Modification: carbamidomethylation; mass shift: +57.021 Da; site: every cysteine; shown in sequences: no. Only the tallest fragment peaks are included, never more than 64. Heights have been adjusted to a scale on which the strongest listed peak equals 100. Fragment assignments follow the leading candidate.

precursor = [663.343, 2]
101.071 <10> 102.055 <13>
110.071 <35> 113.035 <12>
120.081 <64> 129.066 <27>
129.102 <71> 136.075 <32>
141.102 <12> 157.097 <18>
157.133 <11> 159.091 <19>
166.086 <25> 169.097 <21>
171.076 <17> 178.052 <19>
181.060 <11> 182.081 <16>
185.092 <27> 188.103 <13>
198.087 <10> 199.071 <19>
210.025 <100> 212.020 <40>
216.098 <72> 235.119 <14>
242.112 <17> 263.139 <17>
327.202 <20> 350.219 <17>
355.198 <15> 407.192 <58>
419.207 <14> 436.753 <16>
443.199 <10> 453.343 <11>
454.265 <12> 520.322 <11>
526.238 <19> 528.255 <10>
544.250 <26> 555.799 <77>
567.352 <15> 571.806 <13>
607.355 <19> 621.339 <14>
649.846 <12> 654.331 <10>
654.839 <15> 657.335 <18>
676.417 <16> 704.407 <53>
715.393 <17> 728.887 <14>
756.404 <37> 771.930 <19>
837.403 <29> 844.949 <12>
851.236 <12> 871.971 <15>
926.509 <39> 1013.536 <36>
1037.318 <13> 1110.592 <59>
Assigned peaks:
y1	182.08
y4	407.19
y5	544.25
y6	657.34
y7	756.40
y9	926.51
y10	1013.54
y11	1110.59
y11^2	555.80
b2	216.10
b2-H2O	198.09
b2-NH3	199.07
a2	188.10
internal PSG	242.11
internal VLH	350.22
internal PSGI	355.20
internal PSGIV	454.27
internal PSGIVL	567.35
immonium H	110.07
immonium Y	136.08
Hits:
  TNPSGIVLHPAGY - confident
Explained intensity: 40%; From protein: Protein FAM118B (FAM118B, Q9BPY3); Protein's organism: Homo sapiens

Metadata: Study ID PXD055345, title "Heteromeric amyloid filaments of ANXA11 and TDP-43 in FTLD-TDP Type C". The biological material was derived from Homo sapiens. The sample: material: prefrontal cortex, sarkosyl-insoluble filament extract; clinical group: FTLD-TDP type C; extract: sarkosyl-insoluble, chymotrypsin digest; fraction: 4. enzyme=chymotrypsin. MS/MS on Q Exactive Plus, fragmentation by HCD.